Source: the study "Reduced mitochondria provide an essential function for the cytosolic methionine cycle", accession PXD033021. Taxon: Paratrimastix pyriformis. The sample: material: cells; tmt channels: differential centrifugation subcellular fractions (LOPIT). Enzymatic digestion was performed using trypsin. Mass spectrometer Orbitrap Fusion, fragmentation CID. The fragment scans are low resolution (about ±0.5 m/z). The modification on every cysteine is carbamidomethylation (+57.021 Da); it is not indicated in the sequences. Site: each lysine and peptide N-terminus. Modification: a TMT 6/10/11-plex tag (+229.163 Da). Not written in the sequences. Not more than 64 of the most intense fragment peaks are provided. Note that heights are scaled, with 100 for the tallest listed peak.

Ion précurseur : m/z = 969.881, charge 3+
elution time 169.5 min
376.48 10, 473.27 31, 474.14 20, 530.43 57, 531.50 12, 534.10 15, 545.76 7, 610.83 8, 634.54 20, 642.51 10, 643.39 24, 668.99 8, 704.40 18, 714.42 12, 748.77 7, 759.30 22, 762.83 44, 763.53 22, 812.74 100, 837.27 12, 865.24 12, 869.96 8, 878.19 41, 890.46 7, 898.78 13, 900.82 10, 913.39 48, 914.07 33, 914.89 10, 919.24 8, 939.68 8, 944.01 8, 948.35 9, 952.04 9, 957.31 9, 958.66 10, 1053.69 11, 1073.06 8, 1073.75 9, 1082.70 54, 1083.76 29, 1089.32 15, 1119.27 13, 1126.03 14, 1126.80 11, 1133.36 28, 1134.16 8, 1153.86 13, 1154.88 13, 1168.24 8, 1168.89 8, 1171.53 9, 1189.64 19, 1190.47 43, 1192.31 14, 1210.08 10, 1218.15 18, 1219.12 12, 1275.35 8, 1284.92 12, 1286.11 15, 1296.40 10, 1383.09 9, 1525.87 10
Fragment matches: y1 (376.48); y2 (473.27); y3 (530.43); y4 (643.39); y5 (714.42); y9 (1082.70); y10 (1153.86); y11 (1284.92); b14 2+ (762.83); b15 2+ (812.74); b16 2+ (878.19); b17 2+ (913.39); b22 2+ (1133.36); b23 2+ (1189.64); b24 2+ (1218.15); b13-H2O 2+ (704.40); y3 isotope (531.50); y9 isotope (1083.76)
Top hit: ALEADPAVAEASAVVMAPLSAAIGPK (90%)
Monoisotopic mass: 2906.6193 Da; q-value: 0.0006; Protein match: Vacuolar protein 8 (PAPYR_12040, A0ABQ8U4Y8); Position in protein: 426-451; Species: Paratrimastix pyriformis; Residues whose order the peaks leave open: A1-V14, P18-A21